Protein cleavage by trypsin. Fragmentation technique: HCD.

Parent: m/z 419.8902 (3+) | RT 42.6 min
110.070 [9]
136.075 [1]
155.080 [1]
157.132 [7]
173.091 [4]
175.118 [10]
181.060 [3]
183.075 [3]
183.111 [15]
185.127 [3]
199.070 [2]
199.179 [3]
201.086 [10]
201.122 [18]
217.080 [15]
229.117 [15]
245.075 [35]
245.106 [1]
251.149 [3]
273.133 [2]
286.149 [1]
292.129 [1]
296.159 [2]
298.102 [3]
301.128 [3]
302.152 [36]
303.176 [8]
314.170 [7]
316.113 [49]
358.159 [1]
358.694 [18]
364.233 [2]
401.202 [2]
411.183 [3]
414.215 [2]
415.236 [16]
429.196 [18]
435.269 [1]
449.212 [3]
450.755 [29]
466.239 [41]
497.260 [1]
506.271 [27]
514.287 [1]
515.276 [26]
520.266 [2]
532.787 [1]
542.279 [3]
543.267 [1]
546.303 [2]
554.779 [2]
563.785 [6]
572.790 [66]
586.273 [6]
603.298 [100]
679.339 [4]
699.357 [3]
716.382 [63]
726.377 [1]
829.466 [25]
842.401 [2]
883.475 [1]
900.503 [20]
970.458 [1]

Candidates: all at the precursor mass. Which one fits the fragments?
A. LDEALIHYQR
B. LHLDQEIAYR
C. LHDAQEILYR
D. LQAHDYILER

Select A (LDEALIHYQR).

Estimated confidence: near certain, 99%
Peaks accounted for:
mz,ion
175.118,y(1)
303.176,y(2)
466.239,y(3)
603.298,y(4)
302.152,y(4)^2
716.382,y(5)
358.694,y(5)^2
829.466,y(6)
415.236,y(6)^2
900.503,y(7)
450.755,y(7)^2
515.276,y(8)^2
572.790,y(9)^2
229.117,b(2)
358.159,b(3)
429.196,b(4)
542.279,b(5)
286.149,y(2)-17
449.212,y(3)-17
586.273,y(4)-17
699.357,y(5)-17
883.475,y(7)-17
506.271,y(8)-18^2
563.785,y(9)-18^2
411.183,b(4)-18
201.122,a(2)
401.202,a(4)
514.287,a(5)
414.215,precursor-17^3
157.132,int. AL-28
173.091,int. EA-28
183.075,int. EA-18
185.127,int. AL
201.086,int. EA
217.080,int. DE-28
245.075,int. DE
251.149,int. IH
273.133,int. HY-28
292.129,int. YQ
296.159,int. EAL-18
298.102,int. DEA-18
301.128,int. HY
314.170,int. EAL
316.113,int. DEA
364.233,int. LIH
435.269,int. ALIH
110.070,immonium H
136.075,immonium Y